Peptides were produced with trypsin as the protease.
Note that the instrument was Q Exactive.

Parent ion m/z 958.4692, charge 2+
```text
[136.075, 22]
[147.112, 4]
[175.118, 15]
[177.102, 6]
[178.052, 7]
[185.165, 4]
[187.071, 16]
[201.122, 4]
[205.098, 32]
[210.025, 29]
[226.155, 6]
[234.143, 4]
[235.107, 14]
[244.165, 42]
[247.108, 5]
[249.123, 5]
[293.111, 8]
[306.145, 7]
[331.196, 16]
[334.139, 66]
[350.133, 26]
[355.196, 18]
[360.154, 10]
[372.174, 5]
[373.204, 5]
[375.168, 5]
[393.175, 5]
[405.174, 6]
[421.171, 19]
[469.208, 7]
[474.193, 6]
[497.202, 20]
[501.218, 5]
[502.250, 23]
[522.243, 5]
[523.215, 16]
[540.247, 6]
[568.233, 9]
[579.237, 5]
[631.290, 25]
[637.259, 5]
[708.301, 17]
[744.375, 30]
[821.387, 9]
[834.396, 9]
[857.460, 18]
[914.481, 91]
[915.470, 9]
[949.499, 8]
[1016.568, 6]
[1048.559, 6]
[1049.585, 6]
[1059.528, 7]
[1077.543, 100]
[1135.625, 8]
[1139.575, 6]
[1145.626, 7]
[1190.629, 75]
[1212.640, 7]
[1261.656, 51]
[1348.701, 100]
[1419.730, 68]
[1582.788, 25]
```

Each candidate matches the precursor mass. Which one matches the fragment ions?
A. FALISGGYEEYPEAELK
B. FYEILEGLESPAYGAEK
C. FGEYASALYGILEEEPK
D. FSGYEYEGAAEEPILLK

Candidate C: FGEYASALYGILEEEPK.

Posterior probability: 99%
Annotated peaks:
136.075 → imm Y
147.112 → y1
177.102 → a2
187.071 → internal GE
205.098 → b2
226.155 → y2-H2O
235.107 → internal YA
244.165 → y2
293.111 → internal EY
306.145 → a3
334.139 → b3
350.133 → internal GEY
355.196 → y3-H2O
372.174 → internal LEE
373.204 → y3
393.175 → internal YASA
421.171 → internal GEYA
469.208 → a4
497.202 → b4
501.218 → internal LEEE
502.250 → y4
540.247 → a5
568.233 → b5
631.290 → y5
637.259 → b6-H2O
708.301 → b7-H2O
744.375 → y6
821.387 → b8-H2O
857.460 → y7
914.481 → y8
1059.528 → y9-H2O
1077.543 → y9
1190.629 → y10
1261.656 → y11
1348.701 → y12
1419.730 → y13
1582.788 → y14